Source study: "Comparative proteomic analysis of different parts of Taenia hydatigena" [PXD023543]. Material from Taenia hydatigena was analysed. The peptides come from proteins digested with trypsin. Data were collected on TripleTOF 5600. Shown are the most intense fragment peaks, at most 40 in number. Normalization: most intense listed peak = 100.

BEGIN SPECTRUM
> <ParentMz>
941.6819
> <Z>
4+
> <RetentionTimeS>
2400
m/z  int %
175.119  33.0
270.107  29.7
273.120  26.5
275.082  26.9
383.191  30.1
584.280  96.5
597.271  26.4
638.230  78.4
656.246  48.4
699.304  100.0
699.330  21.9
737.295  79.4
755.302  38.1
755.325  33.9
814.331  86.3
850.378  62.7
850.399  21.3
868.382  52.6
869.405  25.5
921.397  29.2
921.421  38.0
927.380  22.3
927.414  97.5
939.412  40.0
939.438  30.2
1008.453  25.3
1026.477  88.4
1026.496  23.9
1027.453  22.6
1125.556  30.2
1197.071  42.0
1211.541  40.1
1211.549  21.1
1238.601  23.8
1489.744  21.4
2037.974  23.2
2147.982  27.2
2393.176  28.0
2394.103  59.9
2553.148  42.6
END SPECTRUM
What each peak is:
175.119	y1 +R
584.280	y4 +FFD
699.304	y5 +D
814.331	y6 +D
927.414	y7 +L
1026.496	y8 +V
1125.556	y9 +V
2037.974	y17
2393.176	y21
1197.071	y21^2+
2553.148	y22 +C[Carbamidomethyl]
656.246	b6
755.325	b7 +V
868.382	b8 +L
939.438	b9 +A
1026.477	b10 +S
1211.549	b12 +NA
273.120	y2-17
1489.744	y13-18
2147.982	y18-18
638.230	b6-18
737.295	b7-18
850.378	b8-18
921.421	b9-18
1008.453	b10-18
597.271	b12-18^2+
270.107	int(PGD)
275.082	int(C[Carbamidomethyl]GG)
383.191	int(PGDL)
Interpretation: EAGC[Carbamidomethyl]THVLASNAC[Carbamidomethyl]GGLQEYTHPGDLVVLDDFFDR
How sure: 90%
Lower-ranked matches: none found
Elemental formula: C162H243N45O55S2
Precursor mass error: -1.5 ppm
Bond coverage: 15 of 33